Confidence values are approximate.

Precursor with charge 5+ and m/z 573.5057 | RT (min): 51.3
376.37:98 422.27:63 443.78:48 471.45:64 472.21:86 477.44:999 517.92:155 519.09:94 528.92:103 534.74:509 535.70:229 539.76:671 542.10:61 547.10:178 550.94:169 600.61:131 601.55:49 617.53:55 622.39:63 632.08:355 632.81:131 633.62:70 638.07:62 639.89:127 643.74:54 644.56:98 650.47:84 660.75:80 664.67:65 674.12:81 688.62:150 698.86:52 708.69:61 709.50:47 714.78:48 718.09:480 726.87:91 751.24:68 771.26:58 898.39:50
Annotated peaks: 664.67 y5, 376.37 y6²⁺ +S, 534.74 y14³⁺, 517.92 b10²⁺, 632.08 b12²⁺ +LD, 660.75 b13²⁺ +G, 718.09 b14²⁺ +D
Best hit: LGHASDRIIALDGDTKNSTFSEIFKK, very strong, 99%
Modifications: none
Chemical formula: C126H203N35O41
Precursor mass error: +1.6 ppm
Share of listed intensity explained: 28%
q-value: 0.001
Protein: Transketolase (TKT, P29401)
Protein positions: 328-353
Taxon: Homo sapiens

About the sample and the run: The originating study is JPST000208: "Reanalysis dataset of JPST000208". The sample was sourced from Homo sapiens. Experimental condition: material: cultured cells; health: colorectal cancer; mixed cell lines: SW480 (non-metastatic) and SW620 (metastatic). Digestion enzyme: trypsin. The mass spectrometer was LTQ Orbitrap Velos. Fragments were measured at unit resolution, so match them within 0.5 m/z.